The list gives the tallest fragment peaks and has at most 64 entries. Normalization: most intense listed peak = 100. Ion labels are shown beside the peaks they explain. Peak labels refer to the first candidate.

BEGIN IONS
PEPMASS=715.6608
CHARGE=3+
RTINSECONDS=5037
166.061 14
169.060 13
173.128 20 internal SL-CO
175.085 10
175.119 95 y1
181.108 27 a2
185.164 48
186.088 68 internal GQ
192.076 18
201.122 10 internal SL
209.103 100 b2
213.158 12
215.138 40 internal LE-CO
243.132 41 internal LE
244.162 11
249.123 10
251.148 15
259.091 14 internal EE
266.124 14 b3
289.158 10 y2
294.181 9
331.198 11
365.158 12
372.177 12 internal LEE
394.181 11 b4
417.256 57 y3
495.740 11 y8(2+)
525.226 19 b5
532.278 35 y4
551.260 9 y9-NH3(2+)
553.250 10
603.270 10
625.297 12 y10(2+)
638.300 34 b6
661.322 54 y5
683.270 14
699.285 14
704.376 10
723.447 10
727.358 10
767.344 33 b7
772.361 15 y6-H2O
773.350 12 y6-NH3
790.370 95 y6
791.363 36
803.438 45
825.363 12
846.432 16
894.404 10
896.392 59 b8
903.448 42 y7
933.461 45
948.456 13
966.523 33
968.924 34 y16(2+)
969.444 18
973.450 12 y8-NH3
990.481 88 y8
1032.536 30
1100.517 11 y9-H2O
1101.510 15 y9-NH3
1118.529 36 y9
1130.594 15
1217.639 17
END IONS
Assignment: AHGQMLEEMQSLEEDKNR
Assignment confidence: firm
Error: -1.0 ppm; Explained intensity: 68%; Protein match: Kinesin-like protein KIFC3 (Kifc3, O35231); Precursor neutral mass: 2143.961 Da; Order taken from the database: A1-H2

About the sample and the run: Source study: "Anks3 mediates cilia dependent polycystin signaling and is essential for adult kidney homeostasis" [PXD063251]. Organism: Mus musculus. Sample conditions: strain: Pkd1 flox/flox; Pax8rtTA; TetOCre; material: primary kidney cell culture; extract: anti-Anks3 immunoprecipitate, 75 kDa gel band. Cleaved with trypsin. The spectra were recorded on Q Exactive Plus.